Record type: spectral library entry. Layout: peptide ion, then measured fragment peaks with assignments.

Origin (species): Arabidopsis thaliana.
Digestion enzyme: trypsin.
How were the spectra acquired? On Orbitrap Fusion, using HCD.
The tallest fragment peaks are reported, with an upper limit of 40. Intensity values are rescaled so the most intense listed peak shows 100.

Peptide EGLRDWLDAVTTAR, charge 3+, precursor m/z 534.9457
448.25 [100.0] "y4",
733.38 [58.9] "y7",
547.32 [38.3] "y5",
181.63 [35.7],
356.18 [35.4],
985.48 [30.1] "b8",
618.36 [29.8] "y6",
757.36 [29.4] "b6",
739.35 [28.9] "b6-H2O",
1056.52 [22.7] "b9",
347.20 [15.7] "y3",
421.73 [15.6],
553.28 [11.9] "b5-H2O",
571.28 [11.8] "b5",
967.47 [11.6] "b8-H2O",
159.08 [10.6] "a2",
175.12 [9.7] "y1",
130.07 [9.3],
448.31 [8.9],
760.94 [8.9],
409.67 [7.7],
401.56 [7.4],
258.43 [7.2],
367.45 [7.0],
224.63 [6.9] "y4(2+)",
189.02 [6.4],
130.27 [5.8],
119.30 [5.5],
113.52 [4.7],
127.39 [4.6]
Confidence: 99%

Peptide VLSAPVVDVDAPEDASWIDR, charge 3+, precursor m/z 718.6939
1088.50 [100.0] "y9",
862.41 [50.7] "y7",
544.76 [48.7] "y9(2+)",
185.16 [45.8] "a2",
586.33 [40.6],
411.23 [40.5] "internal PVVD",
747.38 [35.9] "y6",
175.12 [33.4] "y1",
763.38 [32.8],
676.34 [31.7] "y5",
991.45 [30.3] "y8",
625.32 [28.9] "internal PVVDVD",
213.16 [28.6] "b2",
1274.57 [22.6] "y11",
342.13 [22.0] "internal PED",
296.20 [21.3] "internal PVV",
1159.53 [20.9] "y10",
199.11 [20.8] "internal PE-CO",
375.13 [20.4],
197.13 [20.2] "internal PV",
247.08 [18.2],
169.13 [17.4] "internal PV-CO",
227.10 [17.1] "internal PE",
403.23 [17.0] "y3",
781.45 [16.8] "b8",
120.08 [15.3],
215.10 [14.7] "internal VD",
159.09 [14.3] "imm W",
181.64 [14.3],
181.62 [13.7],
589.32 [13.5] "y4",
776.92 [13.4],
1339.67 [12.6],
187.11 [12.5] "internal VD-CO",
832.43 [12.3],
567.35 [12.2] "b6",
696.35 [12.0],
474.21 [11.7],
670.33 [11.6],
720.37 [11.6]
Confidence: 99%

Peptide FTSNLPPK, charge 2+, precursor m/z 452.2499
120.08 [100.0] "imm F",
341.22 [92.0] "y3",
176.11 [38.5],
221.13 [31.5] "a2",
655.38 [27.8] "y6",
244.17 [18.8] "y2",
86.10 [17.3] "imm L/I",
756.43 [16.3] "y7",
691.34 [11.6],
110.07 [7.5],
185.16 [7.3],
202.08 [6.9] "internal SN",
147.11 [6.4] "y1",
249.12 [6.0] "b2",
454.30 [5.6] "y4",
84.08 [5.5] "imm K-NH3",
181.62 [5.1],
231.11 [5.1] "b2-H2O",
323.21 [5.0] "y3-H2O",
690.35 [4.9],
365.14 [4.9],
186.09 [4.8],
303.13 [4.5] "internal TSN",
129.10 [4.4] "y1-H2O",
738.41 [4.2] "y7-H2O",
181.64 [4.1],
136.08 [4.0],
352.16 [3.8],
213.16 [3.7],
226.15 [3.6] "y2-H2O",
315.16 [3.4] "internal SNL",
175.12 [3.3],
120.07 [2.9],
568.34 [2.9] "y5",
211.14 [2.7] "internal LP",
159.09 [2.6],
87.05 [2.5] "imm N",
239.61 [2.4],
766.42 [2.4],
183.15 [2.3] "internal LP-CO"
Confidence: 99%

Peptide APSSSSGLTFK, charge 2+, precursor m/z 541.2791
913.48 [100.0] "y9",
505.77 [78.7] "y10(2+)",
826.44 [50.6] "y8",
141.10 [45.0] "a2",
169.10 [33.3] "b2",
739.41 [24.9] "y7",
185.09 [18.4] "internal PS",
395.24 [18.1] "y3",
181.63 [17.5],
129.10 [17.1] "y1-H2O",
652.38 [16.5] "y6",
147.11 [16.4] "y1",
86.10 [15.7] "imm L/I",
895.46 [14.1] "y9-H2O",
183.15 [13.7],
157.10 [12.6] "internal PS-CO",
120.08 [11.5] "imm F",
294.18 [11.2] "y2",
914.47 [10.9],
110.07 [10.5],
256.13 [10.4] "b3",
130.09 [9.6] "y1-NH3",
175.12 [8.1],
84.08 [7.6] "imm K-NH3",
439.23 [7.5],
565.34 [7.2] "y5",
523.68 [6.5],
159.71 [5.7],
532.28 [5.6] "prec-H2O(2+)",
921.36 [5.6],
101.49 [5.6],
272.18 [5.5],
395.71 [5.1],
552.44 [5.0],
187.07 [4.7]
Confidence: 99%

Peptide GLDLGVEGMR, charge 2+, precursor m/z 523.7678
648.31 [100.0] "y6",
143.12 [58.6] "a2",
286.14 [52.1] "b3",
876.42 [44.7] "y8",
274.19 [36.4],
171.11 [32.6] "b2",
761.40 [32.6] "y7",
136.08 [32.1],
86.10 [30.2] "imm L/I",
492.22 [25.3] "y4",
591.29 [18.4] "y5",
363.18 [15.7] "y3",
201.12 [14.8] "internal LD-CO",
760.37 [10.4],
175.12 [9.2] "y1",
120.08 [9.1],
110.07 [8.4],
155.08 [7.9],
229.12 [6.7] "internal LD",
536.28 [6.4],
574.22 [6.2],
181.62 [5.7],
343.16 [5.6] "internal GVEG",
907.44 [5.3],
673.34 [5.3],
337.17 [5.1],
214.16 [4.7],
858.42 [4.0] "y8-H2O",
371.23 [3.9],
181.64 [3.8],
489.75 [3.8],
645.26 [3.6],
84.04 [3.5] "imm E-H2O",
172.11 [3.5],
389.21 [3.4],
745.35 [3.2],
158.09 [3.0] "y1-NH3",
517.90 [3.0],
514.76 [2.8] "prec-H2O(2+)",
230.08 [2.8]
Confidence: 99%

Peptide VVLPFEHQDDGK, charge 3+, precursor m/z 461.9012
536.74 [100.0] "y9(2+)",
171.15 [92.6] "a2",
136.08 [48.1],
204.13 [47.3] "y2",
199.14 [45.8] "b2",
975.42 [40.3] "y8",
129.10 [28.5] "y1-H2O",
181.63 [27.7],
699.31 [27.7] "y6",
828.35 [27.5] "y7",
1072.47 [27.1] "y9",
217.13 [26.1] "internal PF-CO",
191.08 [17.3],
488.22 [17.0] "y8(2+)",
869.34 [17.0],
527.74 [16.3] "y9-H2O(2+)",
185.16 [15.7],
319.16 [15.4] "y3",
487.30 [14.6],
593.28 [14.3] "y10(2+)",
754.32 [13.7] "internal PFEHQD",
245.13 [13.7] "internal PF",
183.11 [13.6],
130.09 [13.2] "y1-NH3",
110.07 [13.1] "imm H",
511.23 [12.4] "internal PFEH",
684.34 [12.3],
322.15 [12.3],
374.17 [11.9],
266.12 [11.3],
562.25 [10.9] "y5",
889.12 [10.8],
229.12 [10.6],
147.11 [10.5] "y1",
350.16 [9.8] "y6(2+)",
288.41 [9.6],
766.80 [9.4],
772.27 [9.1],
120.08 [8.2] "imm F",
186.13 [7.7] "y2-H2O"
Confidence: 99%